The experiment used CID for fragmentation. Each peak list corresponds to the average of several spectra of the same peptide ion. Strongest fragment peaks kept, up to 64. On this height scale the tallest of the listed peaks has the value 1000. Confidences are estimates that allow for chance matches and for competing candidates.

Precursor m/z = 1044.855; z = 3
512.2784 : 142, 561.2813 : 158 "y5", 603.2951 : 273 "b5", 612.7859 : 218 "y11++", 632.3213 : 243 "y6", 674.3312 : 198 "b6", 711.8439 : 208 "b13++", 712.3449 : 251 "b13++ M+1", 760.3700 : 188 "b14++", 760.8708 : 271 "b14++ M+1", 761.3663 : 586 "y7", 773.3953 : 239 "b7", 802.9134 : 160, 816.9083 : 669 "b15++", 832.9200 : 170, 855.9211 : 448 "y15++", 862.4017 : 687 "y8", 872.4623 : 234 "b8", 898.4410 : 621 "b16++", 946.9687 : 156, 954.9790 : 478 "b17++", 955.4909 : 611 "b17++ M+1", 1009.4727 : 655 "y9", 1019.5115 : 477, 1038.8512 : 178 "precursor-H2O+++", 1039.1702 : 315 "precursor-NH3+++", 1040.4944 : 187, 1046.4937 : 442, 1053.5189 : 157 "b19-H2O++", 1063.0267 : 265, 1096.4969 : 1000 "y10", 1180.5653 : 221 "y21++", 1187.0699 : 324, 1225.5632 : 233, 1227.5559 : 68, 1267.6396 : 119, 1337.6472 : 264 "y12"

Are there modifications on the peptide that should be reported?
Yes, it is modified: carbamidomethylation on C4.

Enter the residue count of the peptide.
A total of 28 residues.

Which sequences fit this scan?
MIVC[Carbamidomethyl]VAVVGHQNNPLYLQSFTEADDALK
Match confidence: 99%

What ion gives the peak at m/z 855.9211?
You are looking at y15++ at m/z 855.9211, which corresponds to the last 15 residues (PLYLQSFTEADDALK), charge 2+.

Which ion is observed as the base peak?
Ion: y10. m/z: 1096.4969. Corresponds to the last 10 residues (SFTEADDALK), charge 1+.

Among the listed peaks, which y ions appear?
y5, y6, y7, y8, y9, y10, y11, y12, y15 and y21.